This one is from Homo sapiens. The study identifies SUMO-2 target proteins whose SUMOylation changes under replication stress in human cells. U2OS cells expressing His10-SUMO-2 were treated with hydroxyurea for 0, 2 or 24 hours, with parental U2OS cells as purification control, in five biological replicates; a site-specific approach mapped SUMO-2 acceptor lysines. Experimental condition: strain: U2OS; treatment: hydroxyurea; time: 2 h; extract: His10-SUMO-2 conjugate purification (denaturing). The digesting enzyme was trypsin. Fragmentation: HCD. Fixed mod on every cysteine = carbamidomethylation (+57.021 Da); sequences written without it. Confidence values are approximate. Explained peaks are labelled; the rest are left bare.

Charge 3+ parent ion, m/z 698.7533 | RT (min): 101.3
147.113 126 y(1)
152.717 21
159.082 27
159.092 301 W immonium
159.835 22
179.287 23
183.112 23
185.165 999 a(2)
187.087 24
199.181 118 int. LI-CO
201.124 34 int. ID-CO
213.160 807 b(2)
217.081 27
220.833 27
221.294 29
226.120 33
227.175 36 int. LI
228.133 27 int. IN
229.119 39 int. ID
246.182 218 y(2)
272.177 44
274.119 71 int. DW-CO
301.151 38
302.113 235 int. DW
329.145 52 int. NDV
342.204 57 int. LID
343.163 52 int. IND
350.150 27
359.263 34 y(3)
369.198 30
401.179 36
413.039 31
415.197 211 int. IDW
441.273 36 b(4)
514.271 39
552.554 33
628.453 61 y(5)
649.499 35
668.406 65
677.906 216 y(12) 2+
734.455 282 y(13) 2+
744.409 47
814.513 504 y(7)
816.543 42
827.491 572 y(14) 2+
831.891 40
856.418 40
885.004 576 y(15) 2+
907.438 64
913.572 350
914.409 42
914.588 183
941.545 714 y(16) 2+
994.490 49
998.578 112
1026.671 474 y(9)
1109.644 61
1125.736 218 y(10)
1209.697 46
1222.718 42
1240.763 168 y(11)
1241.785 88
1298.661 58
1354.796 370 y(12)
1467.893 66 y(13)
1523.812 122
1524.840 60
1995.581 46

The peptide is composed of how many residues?
18 amino acid residues.

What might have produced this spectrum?
VLIDWINDVLVGERIIVK
Confidence: confident, 99%

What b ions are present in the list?
b2 and b4.

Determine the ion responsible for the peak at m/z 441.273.
At m/z 441.273: b(4), corresponding to the first 4 residues (VLID), charge 1+.

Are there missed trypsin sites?
It contains 1, located after R14.